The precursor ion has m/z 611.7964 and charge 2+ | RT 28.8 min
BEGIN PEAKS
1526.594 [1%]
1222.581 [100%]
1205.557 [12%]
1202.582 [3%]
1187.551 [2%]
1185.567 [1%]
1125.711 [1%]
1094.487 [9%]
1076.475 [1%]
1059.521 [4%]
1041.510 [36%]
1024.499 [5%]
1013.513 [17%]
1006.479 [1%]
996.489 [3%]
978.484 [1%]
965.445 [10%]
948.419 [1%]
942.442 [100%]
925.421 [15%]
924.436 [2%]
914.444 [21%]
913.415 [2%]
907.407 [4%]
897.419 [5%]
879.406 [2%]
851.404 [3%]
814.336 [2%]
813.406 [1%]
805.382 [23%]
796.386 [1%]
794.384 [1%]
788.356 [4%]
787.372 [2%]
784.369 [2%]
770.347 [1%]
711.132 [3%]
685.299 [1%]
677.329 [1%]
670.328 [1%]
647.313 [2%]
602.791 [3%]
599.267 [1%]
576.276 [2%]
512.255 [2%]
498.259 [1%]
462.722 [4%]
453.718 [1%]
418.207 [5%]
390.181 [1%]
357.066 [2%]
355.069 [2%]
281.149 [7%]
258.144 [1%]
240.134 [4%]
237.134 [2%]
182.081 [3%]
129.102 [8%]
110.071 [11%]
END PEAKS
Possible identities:
1. KENGFTQHVY (0.99)
PTMs: none; Precursor error: +0.3 ppm; Explained intensity: 84%; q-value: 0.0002; Protein: La-related protein 1 (LARP1, Q6PKG0); Protein positions: 881-890; Species: Homo sapiens; Precursor neutral mass: 1221.578 Da; Order not fixed by the main ion series: none
Labelled peaks: 182.081 is y1, 281.149 is y2, 418.207 is y3, 647.313 is y5, 794.384 is y6, 851.404 is y7, 965.445 is y8, 1094.487 is y9, 258.144 is b2, 576.276 is b5, 677.329 is b6, 805.382 is b7, 942.442 is b8, 1041.510 is b9, 948.419 is y8-NH3, 1076.475 is y9-H2O, 240.134 is b2-H2O, 787.372 is b7-H2O, 788.356 is b7-NH3, 924.436 is b8-H2O, 925.421 is b8-NH3, 462.722 is b8-H2O++, 512.255 is b9-H2O++, 914.444 is a8, 1013.513 is a9, 602.791 is precursor-H2O++, 1222.581 is precursor, 237.134 is HV internal, 110.071 is Imm-H

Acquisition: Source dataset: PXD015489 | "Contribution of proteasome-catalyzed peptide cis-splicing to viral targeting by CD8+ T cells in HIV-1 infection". Derived from Homo sapiens. Sample details: strain: C8166; material: T cell line cells; treatment: HIV-1 IIIB infection; extract: HLA class I-bound peptides (W6/32 immunoprecipitation). Proteolytic digestion was not part of the sample preparation. Spectrometer: Orbitrap Fusion Lumos.